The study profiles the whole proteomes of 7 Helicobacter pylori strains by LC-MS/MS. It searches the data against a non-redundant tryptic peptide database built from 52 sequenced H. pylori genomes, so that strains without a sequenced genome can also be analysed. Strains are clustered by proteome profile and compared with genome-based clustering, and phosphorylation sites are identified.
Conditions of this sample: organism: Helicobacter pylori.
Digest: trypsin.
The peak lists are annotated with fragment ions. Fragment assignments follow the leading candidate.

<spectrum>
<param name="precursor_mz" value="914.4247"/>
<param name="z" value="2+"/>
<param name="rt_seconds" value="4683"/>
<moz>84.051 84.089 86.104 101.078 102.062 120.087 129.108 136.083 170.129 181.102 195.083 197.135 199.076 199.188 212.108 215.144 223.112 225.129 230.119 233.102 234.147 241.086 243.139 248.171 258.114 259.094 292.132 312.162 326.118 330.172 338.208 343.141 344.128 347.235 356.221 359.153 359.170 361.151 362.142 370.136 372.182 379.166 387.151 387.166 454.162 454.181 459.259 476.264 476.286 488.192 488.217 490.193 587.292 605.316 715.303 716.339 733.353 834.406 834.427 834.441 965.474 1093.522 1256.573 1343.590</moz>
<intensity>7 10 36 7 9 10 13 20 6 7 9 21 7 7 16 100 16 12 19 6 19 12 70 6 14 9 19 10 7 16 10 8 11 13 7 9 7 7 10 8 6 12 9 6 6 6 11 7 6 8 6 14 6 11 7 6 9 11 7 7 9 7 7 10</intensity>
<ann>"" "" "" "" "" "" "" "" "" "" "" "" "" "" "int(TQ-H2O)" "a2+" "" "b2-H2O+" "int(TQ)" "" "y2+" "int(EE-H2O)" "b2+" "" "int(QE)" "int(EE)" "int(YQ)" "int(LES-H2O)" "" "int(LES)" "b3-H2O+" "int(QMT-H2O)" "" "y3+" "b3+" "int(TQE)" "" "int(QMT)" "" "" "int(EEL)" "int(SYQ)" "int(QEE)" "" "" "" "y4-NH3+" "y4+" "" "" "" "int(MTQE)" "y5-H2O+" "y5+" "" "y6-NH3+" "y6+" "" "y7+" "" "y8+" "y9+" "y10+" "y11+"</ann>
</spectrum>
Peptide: ELLESYQMTQEELSK
Estimated probability: 99%
Modifications: none; Molecular formula: C78H126N18O30S; Precursor error: -14.2 ppm; Backbone bonds with an ion: 12 of 14; Protein's organism: Helicobacter pylori; Observed mass: 1826.835 Da; Order taken from the database: E1-L2, S14-K15